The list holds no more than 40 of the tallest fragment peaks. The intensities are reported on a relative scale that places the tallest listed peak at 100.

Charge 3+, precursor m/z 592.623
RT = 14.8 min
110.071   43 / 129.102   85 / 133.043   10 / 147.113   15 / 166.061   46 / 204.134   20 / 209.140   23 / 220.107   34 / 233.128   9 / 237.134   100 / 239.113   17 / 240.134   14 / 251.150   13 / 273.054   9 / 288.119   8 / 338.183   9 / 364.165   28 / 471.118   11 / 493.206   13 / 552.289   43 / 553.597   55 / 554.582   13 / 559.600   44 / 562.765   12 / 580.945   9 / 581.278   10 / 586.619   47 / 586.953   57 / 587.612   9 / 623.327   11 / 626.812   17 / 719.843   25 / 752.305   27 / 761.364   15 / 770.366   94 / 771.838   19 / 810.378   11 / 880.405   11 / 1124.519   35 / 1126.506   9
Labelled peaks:
| m/z | ion |
|---|---|
| 147.113 | y1 +K |
| 204.134 | y2 +G |
| 364.165 | y3 +C[Carbamidomethyl] |
| 493.206 | y4 +E |
| 752.305 | y6 +C[Carbamidomethyl]V |
| 880.405 | y7 +K |
| 1124.519 | y9 +PF |
| 562.765 | y9(2+) |
| 626.812 | y10(2+) +K |
| 719.843 | y12(2+) +GE |
| 770.366 | y13(2+) +T |
| 559.600 | y14(3+) +H |
| 237.134 | b2 +VH |
| 338.183 | b3 +T |
| 129.102 | y1-H2O |
| 761.364 | y13-H2O(2+) |
| 209.140 | a2 |
| 586.619 | precursor-H2O(3+) |
| 586.953 | precursor-NH3(3+) |
| 239.113 | int. HT |
| 288.119 | int. TGE |
| 110.071 | immonium H |
| 133.043 | immonium C(cam) |
Possible identities:
  VHTGEKPFKC[Carbamidomethyl]VEC[Carbamidomethyl]GK, 99%
Modifications: carbamidomethylation on C10 and carbamidomethylation on C13
Molecular formula: C76H122N22O23S2
Calculated monoisotopic mass: 1774.8495 Da
Explained intensity: 70%
Backbone bonds with an ion: 11 of 14
Precursor neutral mass: 1774.847 Da

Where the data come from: Sample details: run type: standard. The data were collected using HCD fragmentation. These are synthetic peptides, not a digest.